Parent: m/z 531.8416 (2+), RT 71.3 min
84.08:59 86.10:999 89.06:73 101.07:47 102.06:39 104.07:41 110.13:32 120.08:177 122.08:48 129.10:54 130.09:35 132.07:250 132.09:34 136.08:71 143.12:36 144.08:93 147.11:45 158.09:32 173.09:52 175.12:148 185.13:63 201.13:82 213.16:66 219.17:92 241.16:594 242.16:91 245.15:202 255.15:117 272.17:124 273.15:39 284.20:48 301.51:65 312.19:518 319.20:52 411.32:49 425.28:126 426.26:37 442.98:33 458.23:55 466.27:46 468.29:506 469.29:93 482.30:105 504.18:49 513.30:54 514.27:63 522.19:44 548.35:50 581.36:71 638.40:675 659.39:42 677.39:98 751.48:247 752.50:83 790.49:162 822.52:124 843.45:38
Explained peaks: y1 +R 175.12 | y2 +P 272.17 | y4 +PV 468.29 | y6 +GL 638.40 | y7 +L 751.48 | y8 +A 822.52 | b2 +[+27.9949]-VI 241.16 | b3 +A 312.19 | b4 +L 425.28 | b5 +G 482.30 | y1-NH3 158.09 | y2-NH3 255.15 | a2 213.16 | a3 284.20 | internal IA 185.13 | Imm-L/I 86.10
Peptide candidates:
#1 [+27.9949]-VIALGLPVPR 0.90
PTMs: formylation on the N-terminus; Molecular formula: C50H87N13O12; Monoisotopic mass: 1061.6597 Da; Precursor mass error: +8.4 ppm; Cleavages seen: 7 of 9; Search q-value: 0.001; From protein: von Willebrand factor A domain-containing protein 8 (VWA8, A3KMH1); Protein positions: 238-247; Stretches of unproven order: V1-I2, P7-V8

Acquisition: Biological source: Homo sapiens. Sample details: material: kidney biopsy, formalin-fixed paraffin-embedded; clinical group: focal segmental glomerulosclerosis (children). enzyme=trypsin. Run on Q Exactive HF, fragmented with HCD.